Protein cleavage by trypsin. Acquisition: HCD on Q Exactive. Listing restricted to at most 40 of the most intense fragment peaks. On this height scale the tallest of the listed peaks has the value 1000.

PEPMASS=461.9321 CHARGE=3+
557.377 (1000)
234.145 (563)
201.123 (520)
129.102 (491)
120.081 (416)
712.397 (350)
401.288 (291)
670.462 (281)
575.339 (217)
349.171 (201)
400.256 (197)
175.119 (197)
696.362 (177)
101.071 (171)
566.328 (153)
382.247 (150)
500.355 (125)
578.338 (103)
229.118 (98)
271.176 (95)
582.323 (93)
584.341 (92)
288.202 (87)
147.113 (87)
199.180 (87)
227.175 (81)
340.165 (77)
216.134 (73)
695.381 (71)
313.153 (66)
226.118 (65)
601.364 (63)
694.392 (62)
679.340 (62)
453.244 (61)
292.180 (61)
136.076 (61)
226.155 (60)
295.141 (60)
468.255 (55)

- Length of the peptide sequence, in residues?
  12 residues in total.

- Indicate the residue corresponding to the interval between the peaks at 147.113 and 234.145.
  The separation is 87.032, consistent with serine (S) at residue mass 87.032.

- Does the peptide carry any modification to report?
  No, nothing to report.

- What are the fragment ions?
  147.113 y1 +K
234.145 y2 +S
349.171 y3 +D
575.339 y5 +LI
578.338 y10(2+)
229.118 b2 +DL
582.323 b5 +KPQ
696.362 b6 +N
129.102 y1-H2O
216.134 y2-H2O
679.340 b6-NH3
201.123 a2
453.244 int PQNL
468.255 int KPQN
566.328 int PQNLL
101.071 Imm-Q

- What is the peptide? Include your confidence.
    DLKPQNLLIDSK (high, 99%)

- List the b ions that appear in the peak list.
  b2, b5 and b6.

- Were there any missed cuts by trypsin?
  None present.

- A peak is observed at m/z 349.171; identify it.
  Peak m/z 349.171 -> y3: the last 3 residues (DSK), charge 1+.